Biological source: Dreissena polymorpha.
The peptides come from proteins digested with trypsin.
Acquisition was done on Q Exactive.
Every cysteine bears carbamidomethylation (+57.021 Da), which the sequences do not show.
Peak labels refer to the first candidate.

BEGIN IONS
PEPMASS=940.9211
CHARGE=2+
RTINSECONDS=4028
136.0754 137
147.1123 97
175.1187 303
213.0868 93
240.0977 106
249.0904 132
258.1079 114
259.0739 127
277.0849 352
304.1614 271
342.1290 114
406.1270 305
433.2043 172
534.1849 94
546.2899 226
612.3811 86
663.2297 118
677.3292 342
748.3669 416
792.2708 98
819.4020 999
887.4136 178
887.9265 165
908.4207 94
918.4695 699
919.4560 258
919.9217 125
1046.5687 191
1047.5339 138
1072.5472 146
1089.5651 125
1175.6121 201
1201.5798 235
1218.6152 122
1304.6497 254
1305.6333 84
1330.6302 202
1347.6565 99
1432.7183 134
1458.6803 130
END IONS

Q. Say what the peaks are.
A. y1 175.1187 | b2-CH4SO 213.0868 | int EQ-H2O 240.0977 | a2 249.0904 | int EQ 258.1079 | b2-H2O 259.0739 | b2 277.0849 | y2 304.1614 | b3-CH4SO 342.1290 | b3 406.1270 | y3 433.2043 | b4 534.1849 | y4 546.2899 | b5 663.2297 | y5 677.3292 | y6 748.3669 | b6 792.2708 | y7 819.4020 | y8 918.4695 | y9-NH3 1072.5472 | y9 1089.5651 | y10-NH3 1201.5798 | y10 1218.6152 | y11-NH3 1330.6302 | y11 1347.6565 | y12-NH3 1458.6803

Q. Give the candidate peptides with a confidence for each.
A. M(+15.99)EEQEEK(+43.01)VAAMLEER (0.90)

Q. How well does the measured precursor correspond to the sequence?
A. The calculated m/z equals 940.9219; accordingly, the error equals -0.8 ppm.

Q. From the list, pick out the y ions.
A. y1, y2, y3, y4, y5, y6, y7, y8, y9, y10 and y11.

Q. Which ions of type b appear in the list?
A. b2, b3, b4, b5 and b6.